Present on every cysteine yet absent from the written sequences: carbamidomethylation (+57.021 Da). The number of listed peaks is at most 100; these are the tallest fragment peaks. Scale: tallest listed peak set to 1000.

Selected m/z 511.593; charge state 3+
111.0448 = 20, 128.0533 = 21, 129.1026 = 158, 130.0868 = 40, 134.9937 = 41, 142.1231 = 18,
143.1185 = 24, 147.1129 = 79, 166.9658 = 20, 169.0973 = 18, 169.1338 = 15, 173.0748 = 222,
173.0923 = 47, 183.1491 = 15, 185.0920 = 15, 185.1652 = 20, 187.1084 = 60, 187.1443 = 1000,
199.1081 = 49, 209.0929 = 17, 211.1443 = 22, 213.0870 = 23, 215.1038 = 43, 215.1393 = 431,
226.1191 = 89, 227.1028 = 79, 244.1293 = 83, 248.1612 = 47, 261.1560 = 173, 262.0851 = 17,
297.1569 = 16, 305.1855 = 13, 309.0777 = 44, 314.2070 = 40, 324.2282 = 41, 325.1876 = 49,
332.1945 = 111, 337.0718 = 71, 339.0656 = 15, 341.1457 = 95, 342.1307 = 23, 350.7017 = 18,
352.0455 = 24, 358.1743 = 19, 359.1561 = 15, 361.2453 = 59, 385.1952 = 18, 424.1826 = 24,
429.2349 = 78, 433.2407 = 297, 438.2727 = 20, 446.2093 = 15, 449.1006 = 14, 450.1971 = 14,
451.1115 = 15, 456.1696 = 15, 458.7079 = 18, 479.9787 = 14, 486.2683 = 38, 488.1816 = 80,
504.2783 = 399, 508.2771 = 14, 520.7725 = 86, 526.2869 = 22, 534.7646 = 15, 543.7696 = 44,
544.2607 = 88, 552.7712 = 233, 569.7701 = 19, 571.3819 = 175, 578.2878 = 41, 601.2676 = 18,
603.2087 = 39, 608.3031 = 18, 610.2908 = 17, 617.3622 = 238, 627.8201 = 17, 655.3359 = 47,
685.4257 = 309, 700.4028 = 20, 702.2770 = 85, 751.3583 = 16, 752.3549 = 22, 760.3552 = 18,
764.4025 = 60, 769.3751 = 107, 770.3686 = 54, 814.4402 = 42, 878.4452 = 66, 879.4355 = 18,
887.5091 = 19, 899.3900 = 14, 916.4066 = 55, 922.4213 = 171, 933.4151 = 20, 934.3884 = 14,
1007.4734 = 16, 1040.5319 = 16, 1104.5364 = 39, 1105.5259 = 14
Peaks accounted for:
  129.10 y(1)-H2O
  130.09 y(1)-NH3
  147.11 y(1)
  173.09 internal-AT
  185.09 internal-DP-CO
  187.11 internal-VD-CO
  187.14 a(2)
  199.11 internal-PE-CO
  209.09 internal-PE-H2O
  213.09 internal-DP
  215.10 internal-VD
  215.14 b(2)
  227.10 internal-PE
  244.13 y(2)-NH3
  261.16 y(2)
  262.09 internal-NM[+15.9949]
  314.21 b(3)
  332.19 y(3)
  341.15 internal-PEN
  342.13 internal-DPE
  358.17 internal-ATAN
  429.23 b(4)
  433.24 y(4)
  446.21 internal-NM[+15.9949]LA
  456.17 internal-DPEN
  486.27 y(5)-H2O
  488.18 internal-PENM[+15.9949]
  504.28 y(5)
  508.28 b(5)-H2O
  520.77 y(10)-CH4SO 2+
  526.29 b(5)
  543.77 y(10)-H2O 2+
  544.26 y(10)-NH3 2+
  552.77 y(10) 2+
  578.29 y(11)-CH4SO 2+
  601.27 internal-PENM[+15.9949]L
  610.29 y(11) 2+
  617.36 y(6)
  655.34 b(6)
  700.40 y(7)-CH4SO
  751.36 b(7)-H2O
  752.35 b(7)-NH3
  764.40 y(7)
  769.38 b(7)
  814.44 y(8)-CH4SO
  878.45 y(8)
  899.39 b(8)-NH3
  916.41 b(8)
  1007.47 y(9)
  1040.53 y(10)-CH4SO
  1104.54 y(10)
Suggested sequence: TLVDPENM[+15.9949]LATANK 99%
Modifications: oxidation on M8; Backbone bonds with an ion: 12 of 13

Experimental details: In terms of species, the sample is from Homo sapiens. Protease for the digest: trypsin. For these spectra the fragmentation method was HCD.